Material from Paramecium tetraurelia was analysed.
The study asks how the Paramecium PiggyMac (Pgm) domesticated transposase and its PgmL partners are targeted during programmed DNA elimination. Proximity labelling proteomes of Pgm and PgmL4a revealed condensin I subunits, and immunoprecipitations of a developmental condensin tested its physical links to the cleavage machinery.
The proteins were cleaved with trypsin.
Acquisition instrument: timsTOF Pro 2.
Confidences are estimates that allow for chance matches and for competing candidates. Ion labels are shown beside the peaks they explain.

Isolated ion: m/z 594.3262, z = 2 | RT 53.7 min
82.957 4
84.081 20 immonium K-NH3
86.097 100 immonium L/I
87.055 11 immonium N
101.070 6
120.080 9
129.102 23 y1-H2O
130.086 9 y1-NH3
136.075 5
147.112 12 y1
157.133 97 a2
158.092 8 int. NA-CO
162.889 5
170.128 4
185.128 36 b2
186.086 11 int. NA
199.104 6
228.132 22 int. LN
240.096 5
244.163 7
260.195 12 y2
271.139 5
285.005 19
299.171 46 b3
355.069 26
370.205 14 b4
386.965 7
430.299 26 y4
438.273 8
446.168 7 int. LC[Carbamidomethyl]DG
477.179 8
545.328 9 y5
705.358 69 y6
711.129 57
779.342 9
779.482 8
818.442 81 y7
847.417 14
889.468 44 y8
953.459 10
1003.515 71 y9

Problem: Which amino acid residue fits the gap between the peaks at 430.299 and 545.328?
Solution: The gap equals 115.029 and corresponds to aspartate (D), which has a residue mass of 115.027.

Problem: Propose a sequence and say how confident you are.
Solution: ALNALC[Carbamidomethyl]DGLIK (0.99)